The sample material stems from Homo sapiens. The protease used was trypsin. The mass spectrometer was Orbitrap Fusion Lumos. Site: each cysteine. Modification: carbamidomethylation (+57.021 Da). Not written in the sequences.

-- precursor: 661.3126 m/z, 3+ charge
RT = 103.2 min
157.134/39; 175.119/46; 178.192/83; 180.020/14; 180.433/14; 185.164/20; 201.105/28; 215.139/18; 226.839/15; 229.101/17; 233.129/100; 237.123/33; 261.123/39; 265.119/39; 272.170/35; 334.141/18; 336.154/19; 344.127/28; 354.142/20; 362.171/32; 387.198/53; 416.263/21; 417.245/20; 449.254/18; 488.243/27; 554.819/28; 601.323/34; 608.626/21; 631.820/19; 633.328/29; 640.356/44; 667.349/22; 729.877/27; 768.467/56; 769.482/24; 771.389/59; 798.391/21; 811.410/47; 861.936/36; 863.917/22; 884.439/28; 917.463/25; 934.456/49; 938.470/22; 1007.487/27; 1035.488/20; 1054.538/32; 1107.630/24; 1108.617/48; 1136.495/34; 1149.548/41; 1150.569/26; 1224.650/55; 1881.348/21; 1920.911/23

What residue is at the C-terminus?
R, arginine.

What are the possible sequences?
SAPMDFALNTYMSHAGIR
Match confidence: 99%

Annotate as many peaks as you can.
y7 = 771.389, y8 = 934.456, y1 = 175.119, y6 = 640.356, y10 = 1149.548, internal PMD = 344.127, y12++ = 667.349, y15++ = 863.917, y4 = 416.263, y16+++ = 608.626, y14++ = 798.391, y9 = 1035.488, y11++ = 631.820, internal DFA = 334.141